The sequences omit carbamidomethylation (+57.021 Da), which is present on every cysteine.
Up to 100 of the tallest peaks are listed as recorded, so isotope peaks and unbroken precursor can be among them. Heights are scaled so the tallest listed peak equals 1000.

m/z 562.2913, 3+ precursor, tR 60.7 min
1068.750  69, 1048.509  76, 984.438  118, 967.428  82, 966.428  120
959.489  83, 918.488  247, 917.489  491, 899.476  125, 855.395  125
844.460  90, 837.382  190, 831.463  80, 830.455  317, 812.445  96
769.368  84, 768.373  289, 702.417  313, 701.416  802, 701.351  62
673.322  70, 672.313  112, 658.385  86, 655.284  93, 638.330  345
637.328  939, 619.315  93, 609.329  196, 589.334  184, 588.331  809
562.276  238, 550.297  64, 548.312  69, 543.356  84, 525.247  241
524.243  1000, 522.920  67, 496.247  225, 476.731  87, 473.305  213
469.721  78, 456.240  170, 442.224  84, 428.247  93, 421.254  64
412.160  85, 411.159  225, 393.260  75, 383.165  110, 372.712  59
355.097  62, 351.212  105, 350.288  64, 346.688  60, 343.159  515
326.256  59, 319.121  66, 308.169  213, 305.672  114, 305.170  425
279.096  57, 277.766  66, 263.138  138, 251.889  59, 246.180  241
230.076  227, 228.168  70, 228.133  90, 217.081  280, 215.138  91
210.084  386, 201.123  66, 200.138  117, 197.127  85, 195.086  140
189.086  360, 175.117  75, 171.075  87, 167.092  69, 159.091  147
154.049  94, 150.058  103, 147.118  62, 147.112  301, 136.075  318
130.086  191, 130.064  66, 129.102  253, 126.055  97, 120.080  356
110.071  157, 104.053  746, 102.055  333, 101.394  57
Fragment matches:
102.06	imm. E
104.05	imm. M
110.07	imm. H
129.10	y1-H2O
130.09	y1-NH3
147.11	y1
167.09	internal-GH-CO
189.09	a2
195.09	internal-GH
200.14	internal-NL-CO
217.08	b2
228.13	internal-NL
228.17	y2-H2O
230.08	internal-DN
246.18	y2
308.17	internal-GHL
343.16	internal-IDN
351.21	y6²⁺
383.17	a4
411.16	b4
412.16	b4 isotope
421.25	internal-GHLI
442.22	internal-DNLV
456.24	internal-IDNL
473.31	y4
496.25	a5
524.24	b5
525.25	b5 isotope
588.33	y5
589.33	y5 isotope
609.33	a6
619.32	b6-H2O
637.33	b6
638.33	b6 isotope
655.28	b12-NH3²⁺
701.42	y6
702.42	y6 isotope
768.37	b7
812.45	y7-H2O
830.46	y7
831.46	y7 isotope
837.38	b8-H2O
855.40	b8
899.48	y8-H2O
917.49	y8
918.49	y8 isotope
966.43	b9-H2O
967.43	b9-H2O isotope
984.44	b9
Proposed sequence: SEGHLIMSEIDNLVK
Chance of being right: 99%
PTMs: none
Formula: C72H121N19O25S
Explained intensity: 72%
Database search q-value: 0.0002
Source protein: Nesprin-1-like (LOC116308019, A0A6P8J3K3)
Precursor neutral mass: 1683.852 Da
Residues the ladder does not order: S1-E2, G3-H4, N12-L13

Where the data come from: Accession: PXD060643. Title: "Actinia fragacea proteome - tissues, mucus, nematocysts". The sample derives from Actinia fragacea. Sample details: extract: SDT buffer protein extract, trypsin digest. Peptides were produced with trypsin as the protease. The measurements were made on Q Exactive HF.